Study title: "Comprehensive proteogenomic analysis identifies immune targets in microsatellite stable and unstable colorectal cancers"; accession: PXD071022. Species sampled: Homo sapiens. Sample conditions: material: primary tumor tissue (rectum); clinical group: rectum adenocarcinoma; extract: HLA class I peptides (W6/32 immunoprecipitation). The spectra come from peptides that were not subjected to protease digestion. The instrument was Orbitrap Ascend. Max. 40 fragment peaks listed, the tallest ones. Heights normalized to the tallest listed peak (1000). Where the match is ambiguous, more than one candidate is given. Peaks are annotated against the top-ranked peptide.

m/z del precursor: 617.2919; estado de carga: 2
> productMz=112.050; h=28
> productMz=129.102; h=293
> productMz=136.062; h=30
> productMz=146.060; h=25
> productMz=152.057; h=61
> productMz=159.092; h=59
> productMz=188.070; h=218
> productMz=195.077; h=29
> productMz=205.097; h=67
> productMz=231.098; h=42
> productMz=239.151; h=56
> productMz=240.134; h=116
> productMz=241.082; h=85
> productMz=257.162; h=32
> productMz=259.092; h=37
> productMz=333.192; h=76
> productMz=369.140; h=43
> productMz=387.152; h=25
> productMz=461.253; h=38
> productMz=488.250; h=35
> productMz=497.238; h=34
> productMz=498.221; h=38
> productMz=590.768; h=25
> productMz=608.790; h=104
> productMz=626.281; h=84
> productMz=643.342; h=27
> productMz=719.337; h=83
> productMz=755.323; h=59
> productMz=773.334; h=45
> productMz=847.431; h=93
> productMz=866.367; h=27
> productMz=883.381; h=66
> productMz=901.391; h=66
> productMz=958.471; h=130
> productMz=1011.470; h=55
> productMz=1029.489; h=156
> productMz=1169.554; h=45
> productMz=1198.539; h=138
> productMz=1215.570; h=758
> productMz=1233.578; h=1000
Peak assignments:
y1 +W: 205.097
y2 +K: 333.192
y3 +Q: 461.253
y5 +EE: 719.337
y6 +K: 847.431
y7 2+ +Q: 488.250
b2 +EE: 259.092
b3 +Q: 387.152
b6 +KEE: 773.334
b7 +Q: 901.391
b8 +K: 1029.489
y7-NH3: 958.471
b2-H2O: 241.082
b3-H2O: 369.140
b4-H2O: 497.238
b4-NH3: 498.221
b5-H2O: 626.281
b6-H2O: 755.323
b7-H2O: 883.381
b8-H2O: 1011.470
a2: 231.098
p: 1233.578
immonium W: 159.092
Possible sequences:
1. EEQKEEQKW	confident, 99%
Elemental formula: C53H80N14O20 | Calculated mass: 1232.5673 Da | Precursor error: +1.6 ppm | Cleavages seen: 6 of 8 | Source protein: Probable ATP-dependent RNA helicase DDX60 (DDX60, Q8IY21) | Protein positions: 593-601